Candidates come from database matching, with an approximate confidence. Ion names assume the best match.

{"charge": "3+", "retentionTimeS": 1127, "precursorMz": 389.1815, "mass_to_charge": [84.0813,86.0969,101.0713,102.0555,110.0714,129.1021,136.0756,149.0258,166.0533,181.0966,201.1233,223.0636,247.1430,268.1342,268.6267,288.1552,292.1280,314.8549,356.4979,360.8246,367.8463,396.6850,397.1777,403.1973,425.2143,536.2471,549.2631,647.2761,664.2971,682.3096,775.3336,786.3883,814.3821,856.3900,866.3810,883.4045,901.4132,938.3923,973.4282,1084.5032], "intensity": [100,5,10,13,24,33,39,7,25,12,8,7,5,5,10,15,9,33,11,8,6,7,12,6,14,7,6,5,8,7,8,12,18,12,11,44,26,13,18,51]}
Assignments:
mz,ion
166.0533,y1
292.1280,y7^3+
549.2631,b4
814.3821,b6
901.4132,b7
201.1233,y2-CH4SO
288.1552,y3-CH4SO
425.2143,y4-CH4SO
403.1973,b3-NH3
883.4045,b7-H2O
786.3883,a6
367.8463,precursor-CH4SO^3+
84.0813,imm(K-NH3)
101.0713,imm(Q)
102.0555,imm(E)
110.0714,imm(H)
136.0756,imm(Y)
First choice: KYQEQHSVM(ox)
Certainty: almost certain
Modified residues: oxidation on M9 | Chemical formula: C49H76N14O17S | Theoretical neutral mass: 1164.5234 Da | Bond coverage: 5 of 8 | From protein: Peroxisomal biogenesis factor 19 (PEX19, P40855)

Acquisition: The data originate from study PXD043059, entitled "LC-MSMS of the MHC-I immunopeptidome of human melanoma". Taxonomy: Homo sapiens. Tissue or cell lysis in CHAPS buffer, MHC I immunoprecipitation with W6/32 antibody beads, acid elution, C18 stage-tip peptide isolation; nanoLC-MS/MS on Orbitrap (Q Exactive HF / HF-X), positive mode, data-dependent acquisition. The sample: extract: MHC class I immunoprecipitated peptides. No protease was added before measurement.